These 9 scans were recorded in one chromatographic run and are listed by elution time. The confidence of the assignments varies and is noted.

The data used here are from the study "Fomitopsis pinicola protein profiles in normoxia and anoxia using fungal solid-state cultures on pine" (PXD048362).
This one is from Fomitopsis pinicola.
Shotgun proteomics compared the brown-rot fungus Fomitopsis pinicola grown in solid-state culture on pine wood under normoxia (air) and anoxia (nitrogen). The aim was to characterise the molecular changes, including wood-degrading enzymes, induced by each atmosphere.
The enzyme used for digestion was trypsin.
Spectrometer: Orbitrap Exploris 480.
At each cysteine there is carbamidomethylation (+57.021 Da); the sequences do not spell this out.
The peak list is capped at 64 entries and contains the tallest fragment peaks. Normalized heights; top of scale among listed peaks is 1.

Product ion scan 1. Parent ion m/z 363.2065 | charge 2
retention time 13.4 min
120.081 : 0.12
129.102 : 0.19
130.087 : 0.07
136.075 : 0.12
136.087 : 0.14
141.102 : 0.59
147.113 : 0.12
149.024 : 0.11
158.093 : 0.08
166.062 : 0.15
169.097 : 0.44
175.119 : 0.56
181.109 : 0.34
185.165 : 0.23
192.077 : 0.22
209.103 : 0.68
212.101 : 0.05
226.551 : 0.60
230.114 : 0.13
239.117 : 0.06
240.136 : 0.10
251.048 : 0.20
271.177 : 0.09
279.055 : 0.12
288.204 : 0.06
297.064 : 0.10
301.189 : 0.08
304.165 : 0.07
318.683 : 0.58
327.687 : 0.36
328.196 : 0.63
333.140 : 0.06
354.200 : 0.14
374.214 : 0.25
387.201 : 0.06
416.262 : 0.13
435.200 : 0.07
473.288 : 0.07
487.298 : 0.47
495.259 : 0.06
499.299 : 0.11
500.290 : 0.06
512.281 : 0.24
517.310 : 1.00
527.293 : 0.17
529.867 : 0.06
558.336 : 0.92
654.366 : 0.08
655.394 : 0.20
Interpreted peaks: no ion series assigned
Putative peptide: no confident match

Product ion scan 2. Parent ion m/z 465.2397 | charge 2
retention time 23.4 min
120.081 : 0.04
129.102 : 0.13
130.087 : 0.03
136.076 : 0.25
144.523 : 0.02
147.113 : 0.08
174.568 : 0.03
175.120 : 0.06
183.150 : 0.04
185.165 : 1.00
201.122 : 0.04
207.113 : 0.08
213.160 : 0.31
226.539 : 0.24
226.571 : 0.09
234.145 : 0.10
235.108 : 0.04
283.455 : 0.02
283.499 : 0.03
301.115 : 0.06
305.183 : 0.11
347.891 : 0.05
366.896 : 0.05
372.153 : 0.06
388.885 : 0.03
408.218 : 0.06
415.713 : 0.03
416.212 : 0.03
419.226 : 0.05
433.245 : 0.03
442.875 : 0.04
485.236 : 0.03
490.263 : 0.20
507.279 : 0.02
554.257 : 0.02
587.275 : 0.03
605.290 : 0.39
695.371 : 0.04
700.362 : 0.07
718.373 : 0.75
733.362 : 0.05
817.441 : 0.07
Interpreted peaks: 147.113 y1, 234.145 y2, 305.183 y3, 695.371 y7, 235.108 b2, 129.102 y1-H2O, 130.087 y1-NH3, 201.122 y4-NH3(2+), 207.113 a2, 120.081 F immonium, 136.076 Y immonium
Putative peptide: SFYGGLASK - medium; or YAYIGTNK - very low
The fragments do not clearly separate these candidates.

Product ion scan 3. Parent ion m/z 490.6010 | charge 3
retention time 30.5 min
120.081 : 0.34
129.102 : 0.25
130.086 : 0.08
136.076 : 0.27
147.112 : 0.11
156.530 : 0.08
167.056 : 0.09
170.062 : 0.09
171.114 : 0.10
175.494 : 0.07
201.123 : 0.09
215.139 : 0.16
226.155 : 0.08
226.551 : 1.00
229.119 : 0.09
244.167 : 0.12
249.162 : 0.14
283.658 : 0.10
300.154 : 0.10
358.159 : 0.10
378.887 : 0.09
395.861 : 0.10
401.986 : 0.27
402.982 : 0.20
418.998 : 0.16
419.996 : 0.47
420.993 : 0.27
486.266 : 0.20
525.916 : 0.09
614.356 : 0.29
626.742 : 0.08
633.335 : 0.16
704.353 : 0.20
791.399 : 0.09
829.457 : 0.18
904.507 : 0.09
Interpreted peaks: 147.112 y1, 244.167 y2, 283.658 y5(2+), 486.266 b4, 633.335 b5, 791.399 b7, 129.102 y1-H2O, 130.086 y1-NH3, 226.155 y2-H2O, 120.081 F immonium
Putative peptide: RDTLFASLHANPK - fairly high
Mods: none
Formula: C65H104N20O19
Precursor mass error: +1.7 ppm
Residues whose order the peaks leave open: R1-L4, A6-S7, H9-N11

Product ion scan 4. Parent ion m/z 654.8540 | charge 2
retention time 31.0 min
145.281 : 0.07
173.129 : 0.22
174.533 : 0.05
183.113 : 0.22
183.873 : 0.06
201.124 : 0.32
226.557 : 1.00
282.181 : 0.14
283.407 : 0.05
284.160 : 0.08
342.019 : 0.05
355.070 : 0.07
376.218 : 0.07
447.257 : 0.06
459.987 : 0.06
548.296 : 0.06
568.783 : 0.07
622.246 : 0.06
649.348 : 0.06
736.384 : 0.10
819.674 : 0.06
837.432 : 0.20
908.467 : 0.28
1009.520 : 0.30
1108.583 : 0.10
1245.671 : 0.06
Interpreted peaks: no ion series assigned
Putative peptide: no reliable match

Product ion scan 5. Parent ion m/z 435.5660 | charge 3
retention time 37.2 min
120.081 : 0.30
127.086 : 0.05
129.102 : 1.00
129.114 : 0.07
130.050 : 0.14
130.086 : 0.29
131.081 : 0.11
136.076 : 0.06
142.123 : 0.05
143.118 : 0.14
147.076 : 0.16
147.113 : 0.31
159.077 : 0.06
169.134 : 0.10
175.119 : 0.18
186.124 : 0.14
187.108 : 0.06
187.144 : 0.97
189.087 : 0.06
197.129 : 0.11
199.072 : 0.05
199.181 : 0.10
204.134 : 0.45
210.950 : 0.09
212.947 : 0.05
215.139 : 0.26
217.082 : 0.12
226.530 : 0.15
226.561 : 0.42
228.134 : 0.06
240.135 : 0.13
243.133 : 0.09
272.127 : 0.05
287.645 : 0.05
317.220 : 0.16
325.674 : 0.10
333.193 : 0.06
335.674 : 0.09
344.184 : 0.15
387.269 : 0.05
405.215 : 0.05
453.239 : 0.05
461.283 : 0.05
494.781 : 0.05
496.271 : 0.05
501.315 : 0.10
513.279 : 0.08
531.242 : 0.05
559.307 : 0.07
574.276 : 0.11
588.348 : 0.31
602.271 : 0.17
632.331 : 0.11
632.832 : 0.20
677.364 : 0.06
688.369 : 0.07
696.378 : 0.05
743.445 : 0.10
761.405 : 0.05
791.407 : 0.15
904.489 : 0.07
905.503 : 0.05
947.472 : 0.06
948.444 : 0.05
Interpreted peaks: 147.113 y1, 333.193 y2, 461.283 y3, 677.364 y5, 791.407 y6, 904.489 y7, 159.077 b2, 129.102 y1-H2O, 130.086 y1-NH3, 131.081 a2
Putative peptide: ASELLNTDKWK - fairly high
Mods: none
Formula: C58H93N15O19
Precursor mass error: -0.8 ppm
From protein: Aldehyde dehydrogenase domain-containing protein (FOMPIDRAFT_1131822, S8DT42)
Position in protein: 77-87
Residues whose order the peaks leave open: A1-S2, E3-L4, T7-D8
Further peaks fit a co-eluting peptide: AMRNELSNLVR, charge 3, m/z 434.90; its peaks: 175.119 y1, 387.269 y3, 501.315 y4, 588.348 y5, 602.271 b5

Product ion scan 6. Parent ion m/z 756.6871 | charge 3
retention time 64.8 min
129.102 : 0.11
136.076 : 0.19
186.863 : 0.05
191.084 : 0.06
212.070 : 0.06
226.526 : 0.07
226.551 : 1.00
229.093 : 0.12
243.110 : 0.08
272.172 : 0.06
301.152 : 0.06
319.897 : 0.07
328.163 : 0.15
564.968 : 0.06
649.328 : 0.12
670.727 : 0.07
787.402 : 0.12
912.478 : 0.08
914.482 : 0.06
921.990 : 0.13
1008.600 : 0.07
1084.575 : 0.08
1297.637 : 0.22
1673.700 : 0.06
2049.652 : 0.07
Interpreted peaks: no ion series assigned
Putative peptide: unidentified

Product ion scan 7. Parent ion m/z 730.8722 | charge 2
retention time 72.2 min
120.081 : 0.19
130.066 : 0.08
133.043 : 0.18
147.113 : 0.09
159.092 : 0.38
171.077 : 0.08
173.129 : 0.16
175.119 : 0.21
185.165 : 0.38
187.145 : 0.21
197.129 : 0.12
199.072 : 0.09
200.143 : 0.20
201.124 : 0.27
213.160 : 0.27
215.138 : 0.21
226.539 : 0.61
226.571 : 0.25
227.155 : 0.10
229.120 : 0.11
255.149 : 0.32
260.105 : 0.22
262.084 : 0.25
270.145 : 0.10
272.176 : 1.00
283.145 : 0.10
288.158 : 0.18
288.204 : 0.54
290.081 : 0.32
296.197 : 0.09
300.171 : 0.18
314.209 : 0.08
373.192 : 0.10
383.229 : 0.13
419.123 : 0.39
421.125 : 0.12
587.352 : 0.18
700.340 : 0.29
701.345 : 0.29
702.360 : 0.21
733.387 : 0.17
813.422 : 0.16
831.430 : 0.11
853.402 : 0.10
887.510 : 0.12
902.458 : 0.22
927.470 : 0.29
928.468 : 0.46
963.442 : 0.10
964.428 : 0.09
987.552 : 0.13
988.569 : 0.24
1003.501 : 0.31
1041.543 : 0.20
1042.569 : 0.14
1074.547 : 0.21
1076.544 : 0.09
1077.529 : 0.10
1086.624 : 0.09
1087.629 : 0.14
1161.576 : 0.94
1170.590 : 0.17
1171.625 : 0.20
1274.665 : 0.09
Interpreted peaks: no ion series assigned
Putative peptide: unknown

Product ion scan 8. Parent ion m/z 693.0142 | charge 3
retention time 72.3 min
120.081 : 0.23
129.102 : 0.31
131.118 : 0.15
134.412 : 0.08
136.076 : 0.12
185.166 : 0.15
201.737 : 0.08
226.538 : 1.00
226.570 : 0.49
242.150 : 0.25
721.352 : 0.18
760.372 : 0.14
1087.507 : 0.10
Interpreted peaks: 721.352 y6, 242.150 b2, 129.102 y1-H2O, 120.081 F immonium, 136.076 Y immonium
Putative peptide: IQAFETFLDKYPEYQGK - low

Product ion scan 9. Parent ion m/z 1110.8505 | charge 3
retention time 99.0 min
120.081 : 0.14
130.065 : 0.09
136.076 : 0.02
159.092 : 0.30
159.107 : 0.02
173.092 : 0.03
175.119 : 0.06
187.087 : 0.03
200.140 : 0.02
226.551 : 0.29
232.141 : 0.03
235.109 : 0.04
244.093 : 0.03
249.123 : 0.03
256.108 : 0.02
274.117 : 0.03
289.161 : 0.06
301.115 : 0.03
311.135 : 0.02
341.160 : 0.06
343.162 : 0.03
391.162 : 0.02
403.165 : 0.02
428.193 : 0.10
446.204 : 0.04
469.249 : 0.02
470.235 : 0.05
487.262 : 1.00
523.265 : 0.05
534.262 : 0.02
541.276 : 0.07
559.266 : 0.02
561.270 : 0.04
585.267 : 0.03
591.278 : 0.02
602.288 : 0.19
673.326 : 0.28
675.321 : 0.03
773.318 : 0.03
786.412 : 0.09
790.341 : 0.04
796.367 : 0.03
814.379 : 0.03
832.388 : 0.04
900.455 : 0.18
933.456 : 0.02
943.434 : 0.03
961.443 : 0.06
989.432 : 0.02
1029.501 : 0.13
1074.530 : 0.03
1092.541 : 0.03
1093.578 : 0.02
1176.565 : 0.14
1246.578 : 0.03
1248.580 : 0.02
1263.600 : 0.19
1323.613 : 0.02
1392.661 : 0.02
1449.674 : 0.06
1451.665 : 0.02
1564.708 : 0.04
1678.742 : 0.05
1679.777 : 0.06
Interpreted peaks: no ion series assigned
Putative peptide: no peptide assigned